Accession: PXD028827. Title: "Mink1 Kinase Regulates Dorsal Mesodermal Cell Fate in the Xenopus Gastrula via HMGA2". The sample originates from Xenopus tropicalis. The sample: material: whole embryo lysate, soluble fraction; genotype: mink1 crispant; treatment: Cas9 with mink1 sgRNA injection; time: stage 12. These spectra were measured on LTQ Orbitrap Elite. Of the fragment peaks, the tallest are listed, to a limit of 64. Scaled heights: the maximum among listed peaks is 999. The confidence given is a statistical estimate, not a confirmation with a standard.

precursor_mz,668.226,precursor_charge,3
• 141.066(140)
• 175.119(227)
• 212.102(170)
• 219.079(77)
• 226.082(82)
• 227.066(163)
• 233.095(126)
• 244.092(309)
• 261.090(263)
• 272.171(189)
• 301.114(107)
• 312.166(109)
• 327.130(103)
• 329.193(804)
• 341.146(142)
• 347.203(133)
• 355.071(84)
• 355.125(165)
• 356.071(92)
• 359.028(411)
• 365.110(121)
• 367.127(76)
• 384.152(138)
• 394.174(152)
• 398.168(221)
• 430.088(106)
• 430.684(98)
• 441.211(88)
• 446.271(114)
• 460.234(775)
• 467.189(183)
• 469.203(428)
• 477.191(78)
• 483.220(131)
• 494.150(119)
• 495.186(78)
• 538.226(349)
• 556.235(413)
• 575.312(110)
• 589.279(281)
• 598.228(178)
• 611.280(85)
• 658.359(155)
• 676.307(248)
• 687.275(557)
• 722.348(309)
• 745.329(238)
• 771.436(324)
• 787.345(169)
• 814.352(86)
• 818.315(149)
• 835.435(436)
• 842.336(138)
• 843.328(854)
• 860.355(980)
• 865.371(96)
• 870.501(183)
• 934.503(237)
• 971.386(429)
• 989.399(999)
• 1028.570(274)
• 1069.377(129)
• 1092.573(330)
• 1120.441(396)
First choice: AS(ph)AEGASMMEDS(ph)SEMGPR [95%]
Modifications: phosphorylation on S2 and phosphorylation on S12
Formula: C70H117N21O37P2S3
Calculated mass: 2001.6557 Da
Bond coverage: 6 of 17
Stretches of unproven order: A1-S12
Interpreted peaks: 175.119 is y1; 272.171 is y2; 329.193 is y3; 460.234 is y4; 589.279 is y5; 676.307 is y6; 312.166 is y3-NH3; 745.329 is y7-H3PO4; 860.355 is y8-H3PO4; 430.684 is y8-H3PO4++; 989.399 is y9-H3PO4; 1120.441 is y10-H3PO4; 141.066 is b2-H3PO4; 212.102 is b3-H3PO4; 341.146 is b4-H3PO4; 398.168 is b5-H3PO4; 469.203 is b6-H3PO4; 556.235 is b7-H3PO4; 687.275 is b8-H3PO4; 818.315 is b9-H3PO4; 219.079 is internal SM; 233.095 is internal ME-CO; 261.090 is internal ME